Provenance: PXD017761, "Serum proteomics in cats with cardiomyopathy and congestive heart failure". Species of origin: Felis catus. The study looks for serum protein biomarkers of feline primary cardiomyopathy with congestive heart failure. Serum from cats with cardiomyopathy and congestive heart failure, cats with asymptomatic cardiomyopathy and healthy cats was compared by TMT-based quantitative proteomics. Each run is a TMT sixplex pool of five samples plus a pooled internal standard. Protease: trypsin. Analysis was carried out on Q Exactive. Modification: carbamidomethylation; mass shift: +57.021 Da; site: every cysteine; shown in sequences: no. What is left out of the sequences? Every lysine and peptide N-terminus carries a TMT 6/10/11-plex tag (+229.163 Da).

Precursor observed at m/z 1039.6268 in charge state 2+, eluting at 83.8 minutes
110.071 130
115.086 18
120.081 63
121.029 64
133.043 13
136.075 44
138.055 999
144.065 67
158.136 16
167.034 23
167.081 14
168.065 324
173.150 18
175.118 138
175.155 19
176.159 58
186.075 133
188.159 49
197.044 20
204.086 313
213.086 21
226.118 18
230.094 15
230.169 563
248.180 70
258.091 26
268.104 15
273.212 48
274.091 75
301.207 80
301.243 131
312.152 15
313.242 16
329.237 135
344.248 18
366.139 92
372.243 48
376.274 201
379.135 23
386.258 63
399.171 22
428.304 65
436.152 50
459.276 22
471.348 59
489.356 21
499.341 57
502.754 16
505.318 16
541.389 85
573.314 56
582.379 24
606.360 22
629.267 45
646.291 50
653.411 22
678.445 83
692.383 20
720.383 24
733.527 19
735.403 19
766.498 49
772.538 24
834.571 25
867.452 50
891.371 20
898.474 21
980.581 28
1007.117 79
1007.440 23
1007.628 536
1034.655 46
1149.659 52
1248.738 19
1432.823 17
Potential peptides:
* VGLM(+15.99)AIVDEATKK: 90%
Molecular formula: C84[13C]12H167N18[15N]3O26S; Explained intensity: 32%; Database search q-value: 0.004; Organism: Felis catus; Precursor neutral mass: 2077.239 Da
Peak assignments: 230.169 = whole tag; 301.243 = a1; 329.237 = b1; 376.274 = y1; 386.258 = b2; 471.348 = a3; 499.341 = b3; 582.379 = b4-CH4SO; 653.411 = b5-CH4SO; 733.527 = y2; 766.498 = b6-CH4SO; 834.571 = y3; 1007.628 = parent-CH4SO 2+; 1034.655 = y5